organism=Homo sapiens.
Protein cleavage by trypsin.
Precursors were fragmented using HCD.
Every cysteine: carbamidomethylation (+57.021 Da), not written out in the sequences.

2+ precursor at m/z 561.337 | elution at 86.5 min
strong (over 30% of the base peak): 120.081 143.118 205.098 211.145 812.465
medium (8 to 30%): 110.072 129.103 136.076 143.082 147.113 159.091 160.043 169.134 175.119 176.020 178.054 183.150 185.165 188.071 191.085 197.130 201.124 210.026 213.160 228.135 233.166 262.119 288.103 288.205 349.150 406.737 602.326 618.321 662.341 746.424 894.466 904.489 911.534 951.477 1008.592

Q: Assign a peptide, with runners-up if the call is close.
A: IPVPINAELR (very strong, 99%)

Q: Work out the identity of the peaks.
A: {"175.119": "y1 +R", "288.205": "y2 +L", "602.326": "y5 +NAE", "812.465": "y7 +PI", "406.737": "y7^2", "911.534": "y8 +V", "1008.592": "y9 +P", "211.145": "b2 +IP", "183.150": "a2"}

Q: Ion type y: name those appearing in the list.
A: y1, y2, y5, y7, y8 and y9.

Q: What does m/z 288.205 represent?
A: The signal at m/z 288.205 is annotated y2: the last 2 residues (LR), charge 1+.